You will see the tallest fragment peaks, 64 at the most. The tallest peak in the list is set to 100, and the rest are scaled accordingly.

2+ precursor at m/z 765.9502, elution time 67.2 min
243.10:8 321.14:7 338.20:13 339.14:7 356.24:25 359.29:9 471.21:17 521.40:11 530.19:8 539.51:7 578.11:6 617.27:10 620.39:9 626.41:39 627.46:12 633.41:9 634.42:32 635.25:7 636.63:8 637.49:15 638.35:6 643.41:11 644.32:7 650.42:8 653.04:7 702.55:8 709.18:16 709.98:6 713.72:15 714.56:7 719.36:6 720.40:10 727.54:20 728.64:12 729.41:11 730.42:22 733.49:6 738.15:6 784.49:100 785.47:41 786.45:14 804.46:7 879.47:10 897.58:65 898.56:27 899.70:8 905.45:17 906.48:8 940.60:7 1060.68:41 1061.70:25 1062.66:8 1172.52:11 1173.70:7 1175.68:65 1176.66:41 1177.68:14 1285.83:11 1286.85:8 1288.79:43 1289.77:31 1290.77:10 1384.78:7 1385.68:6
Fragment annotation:
y3 +LVK 359.29
y6 +PAV 626.41
y7 +T 727.54
y8 +G 784.49
y9 +I 897.58
y10 +Y 1060.68
y11 +D 1175.68
y12 +L 1288.79
y13(2+) +K 709.18
b2 +NK 243.10
b3 +L 356.24
b4 +D 471.21
b5 +Y 634.42
b7 +IG 804.46
b8 +T 905.45
b11 +PAV 1172.52
b12 +L 1285.83
b12(2+) 643.41
b13 +V 1384.78
b3-H2O 338.20
b5-NH3 617.27
b6-NH3 730.42
a6 719.36
y6 iso1 627.46
b5 iso1 635.25
y7 iso1 728.64
y8 iso1 785.47
y9 iso1 898.56
b8 iso1 906.48
y10 iso1 1061.70
b11 iso1 1173.70
y11 iso1 1176.66
b12 iso1 1286.85
y12 iso1 1289.77
b13 iso1 1385.68
Possible identities:
* NKLDYIGTPAVLVK [confident]
Mods: none; Mass error: +2.7 ppm; Share of listed intensity explained: 76%; Bond coverage: 11 of 13; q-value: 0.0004; Residues whose order the peaks leave open: P9-V11

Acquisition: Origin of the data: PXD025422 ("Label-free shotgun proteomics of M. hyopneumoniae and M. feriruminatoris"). Organisms in this study: Mesomycoplasma hyopneumoniae 232 and Mycoplasma feriruminatoris. Sample conditions: strain: 232; material: cells; medium: Hayflick medium without glucose with 0.5% sodium pyruvate; time: 48 h growth. The sample was digested using trypsin. Fragmentation by CID; spectra measured on LTQ Orbitrap Velos. The fragment scans are low resolution (about ±0.5 m/z).